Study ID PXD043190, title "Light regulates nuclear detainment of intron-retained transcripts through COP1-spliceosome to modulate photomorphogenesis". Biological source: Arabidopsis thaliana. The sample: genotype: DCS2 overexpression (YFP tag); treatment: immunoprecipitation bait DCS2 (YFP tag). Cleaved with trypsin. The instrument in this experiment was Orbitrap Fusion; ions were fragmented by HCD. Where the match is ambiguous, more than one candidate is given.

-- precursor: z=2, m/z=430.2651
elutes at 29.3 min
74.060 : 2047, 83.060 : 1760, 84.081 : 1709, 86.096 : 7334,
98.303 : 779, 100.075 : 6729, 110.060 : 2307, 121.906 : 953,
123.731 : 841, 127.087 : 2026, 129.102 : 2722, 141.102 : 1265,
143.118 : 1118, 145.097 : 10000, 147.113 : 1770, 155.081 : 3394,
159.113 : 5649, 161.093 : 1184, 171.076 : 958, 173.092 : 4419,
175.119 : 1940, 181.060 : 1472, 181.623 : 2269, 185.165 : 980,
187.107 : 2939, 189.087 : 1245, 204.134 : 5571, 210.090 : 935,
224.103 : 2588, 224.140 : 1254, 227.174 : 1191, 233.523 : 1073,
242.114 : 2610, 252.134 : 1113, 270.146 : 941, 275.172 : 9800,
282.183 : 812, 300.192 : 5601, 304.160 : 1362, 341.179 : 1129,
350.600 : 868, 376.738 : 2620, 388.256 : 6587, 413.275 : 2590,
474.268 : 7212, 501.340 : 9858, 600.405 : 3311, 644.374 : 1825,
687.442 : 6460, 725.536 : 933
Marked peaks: 74.060 [Imm-T] | 84.081 [Imm-K-NH3] | 86.096 [Imm-L/I] | 129.102 [y1-H2O] | 145.097 [a2] | 147.113 [y1] | 155.081 [b2-H2O] | 161.093 [TS-CO internal] | 171.076 [TS-H2O internal] | 173.092 [b2] | 187.107 [y2-NH3] | 189.087 [TS internal] | 204.134 [y2] | 227.174 [II internal] | 242.114 [b3-H2O] | 275.172 [y3] | 282.183 [SVI-H2O internal] | 300.192 [SVI internal] | 341.179 [b4-H2O] | 388.256 [y4] | 413.275 [SVII internal] | 501.340 [y5] | 600.405 [y6] | 687.442 [y7]
Candidates, best first:
* ATSVIIAGK (prob. 0.99)
Modified residues: none
Precursor mass error: -2.1 ppm
Share of listed intensity explained: 64%
Cleavages seen: 7 of 8
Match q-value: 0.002
Cleavage: one end was not made by the enzyme
Order not shown by the fragments: A1-T2